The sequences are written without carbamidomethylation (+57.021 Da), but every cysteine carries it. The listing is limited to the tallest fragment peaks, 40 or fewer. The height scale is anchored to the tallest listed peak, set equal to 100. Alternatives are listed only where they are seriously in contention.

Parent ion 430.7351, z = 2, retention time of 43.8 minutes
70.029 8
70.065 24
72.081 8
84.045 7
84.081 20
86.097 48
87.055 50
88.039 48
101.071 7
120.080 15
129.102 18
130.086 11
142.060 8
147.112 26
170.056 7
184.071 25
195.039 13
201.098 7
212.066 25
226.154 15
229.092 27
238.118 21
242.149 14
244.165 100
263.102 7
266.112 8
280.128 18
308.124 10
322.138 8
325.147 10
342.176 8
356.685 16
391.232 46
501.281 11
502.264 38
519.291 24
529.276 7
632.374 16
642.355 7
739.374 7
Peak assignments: 70.065 (imm. P); 84.045 (imm. Q-NH3); 84.081 (imm. K-NH3); 86.097 (imm. L/I); 87.055 (a1); 101.071 (imm. Q); 120.080 (imm. F); 129.102 (y1-H2O); 130.086 (y1-NH3); 147.112 (y1); 201.098 (a2); 212.066 (b2-NH3); 226.154 (y2-H2O); 229.092 (b2); 242.149 (internal IQ); 244.165 (y2); 325.147 (b3-NH3); 342.176 (b3); 391.232 (y3); 501.281 (y4-H2O); 502.264 (y4-NH3); 519.291 (y4); 632.374 (y5)
Proposed sequence: NNIQFPK
Confidence in the match: high
Could also be: none found
Modifications: none; Theoretical neutral mass: 859.4552 Da; Error: +0.5 ppm; Matched intensity: 72%; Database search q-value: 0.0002; Source protein: P2RX4 (MEDL_50704, A0A8S3U425); Organism: Mytilus edulis; Residues the ladder does not order: none

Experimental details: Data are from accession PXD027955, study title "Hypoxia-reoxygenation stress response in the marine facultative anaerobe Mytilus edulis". Species: Mytilus edulis. Sample details: material: digestive gland mitochondria; extract: phosphoprotein enrichment; treatment: normoxic control. Cleavage enzyme: trypsin. The data come from Q Exactive.